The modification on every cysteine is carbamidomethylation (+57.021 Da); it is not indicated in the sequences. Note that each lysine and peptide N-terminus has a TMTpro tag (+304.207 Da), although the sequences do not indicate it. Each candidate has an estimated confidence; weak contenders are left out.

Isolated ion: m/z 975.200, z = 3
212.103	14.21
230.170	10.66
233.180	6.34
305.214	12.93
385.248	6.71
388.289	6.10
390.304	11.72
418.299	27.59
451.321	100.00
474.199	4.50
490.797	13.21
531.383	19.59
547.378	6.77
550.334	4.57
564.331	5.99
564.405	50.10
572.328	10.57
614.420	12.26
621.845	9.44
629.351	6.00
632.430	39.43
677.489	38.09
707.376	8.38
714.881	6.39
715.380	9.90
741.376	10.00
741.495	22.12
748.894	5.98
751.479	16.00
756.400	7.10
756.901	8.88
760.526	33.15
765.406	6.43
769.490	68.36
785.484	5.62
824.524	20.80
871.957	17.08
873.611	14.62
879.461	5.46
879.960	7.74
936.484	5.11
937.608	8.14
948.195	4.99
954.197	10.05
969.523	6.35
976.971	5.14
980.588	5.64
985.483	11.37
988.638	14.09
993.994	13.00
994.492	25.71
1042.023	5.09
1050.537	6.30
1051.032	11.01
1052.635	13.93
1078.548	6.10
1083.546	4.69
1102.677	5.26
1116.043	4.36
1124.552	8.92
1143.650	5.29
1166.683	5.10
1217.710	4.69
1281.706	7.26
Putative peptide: none found

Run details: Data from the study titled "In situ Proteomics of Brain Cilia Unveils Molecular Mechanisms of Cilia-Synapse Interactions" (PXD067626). Sample species: Mus musculus. Recorded for this sample: extract: streptavidin-enriched biotinylated proteins; fraction: fraction 7. Digestion of the proteins employed trypsin. The fragments were produced by HCD.